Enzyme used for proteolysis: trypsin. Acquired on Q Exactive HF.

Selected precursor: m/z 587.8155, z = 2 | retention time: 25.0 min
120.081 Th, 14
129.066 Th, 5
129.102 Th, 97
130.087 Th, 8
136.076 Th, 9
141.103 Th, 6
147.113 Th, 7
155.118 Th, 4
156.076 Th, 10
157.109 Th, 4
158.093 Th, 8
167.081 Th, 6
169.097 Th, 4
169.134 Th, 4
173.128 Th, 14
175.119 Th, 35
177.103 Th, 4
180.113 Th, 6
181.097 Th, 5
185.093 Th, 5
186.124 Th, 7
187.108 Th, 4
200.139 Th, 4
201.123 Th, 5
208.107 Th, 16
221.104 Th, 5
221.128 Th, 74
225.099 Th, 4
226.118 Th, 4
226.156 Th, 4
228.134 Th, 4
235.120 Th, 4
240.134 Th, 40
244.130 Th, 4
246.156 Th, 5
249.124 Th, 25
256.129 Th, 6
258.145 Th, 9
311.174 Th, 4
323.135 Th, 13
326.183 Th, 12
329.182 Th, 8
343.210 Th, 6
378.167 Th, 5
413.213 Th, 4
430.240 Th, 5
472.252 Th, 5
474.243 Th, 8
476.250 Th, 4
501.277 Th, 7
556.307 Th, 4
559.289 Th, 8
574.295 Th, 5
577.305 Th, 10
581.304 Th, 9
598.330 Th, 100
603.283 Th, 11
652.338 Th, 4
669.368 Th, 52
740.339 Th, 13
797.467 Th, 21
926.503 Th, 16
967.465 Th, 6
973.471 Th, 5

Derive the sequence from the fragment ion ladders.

For precursor m/z 587.8155 and charge 2+: neutral mass 1173.616 Da.

Start at 19.018 (water plus a proton) and follow the y series from the C-terminus:
y1 175.119: +156.101 = R
y2 246.156: +71.037 = A
y3 343.210: +97.054 = P
y4 430.240: +87.030 = S
y5 501.277: +71.037 = A
y6 598.330: +97.053 = P
y7 669.368: +71.038 = A
y8 797.467: +128.099 = K
y9 926.503: +129.036 = E
Interval from the last y ion to the full peptide (MH+): 248.12 = maybe F + T; order not shown

b series, N-terminal residue first, counted from a proton (1.007):
b2 249.124: +248.117 = maybe F + T; order not shown
b3 378.167: +129.043 = E
b5 577.305: +199.138 = maybe A + K; order not shown

Combined: <248.117>EKAPASPAR. These steps give only the mass of each gap.

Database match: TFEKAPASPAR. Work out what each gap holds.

TF weighs 248.116, for the gap of 248.117.
Its calculated mass is 1173.614 Da, and the precursor gives 1173.616.

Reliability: 99%
Ions assigned: Imm-F at 120.081; int. AP-CO at 141.103; y1-H2O at 157.109; y1-NH3 at 158.093; int. SP-H2O at 167.081; int. AP at 169.097; y1 at 175.119; int. SP at 185.093; int. KA at 200.139; a2 at 221.128; int. APA at 240.134; y2 at 246.156; b2 at 249.124; int. PAS at 256.129; int. EK at 258.145; int. EKA-H2O at 311.174; y3-NH3 at 326.183; int. EKA at 329.182; y3 at 343.210; b3 at 378.167; y4-NH3 at 413.213; y4 at 430.240; int. FEKA at 476.250; y5 at 501.277; b5-H2O at 559.289; b5 at 577.305; y6-NH3 at 581.304; y6 at 598.330; y7-NH3 at 652.338; y7 at 669.368; y8 at 797.467; y9 at 926.503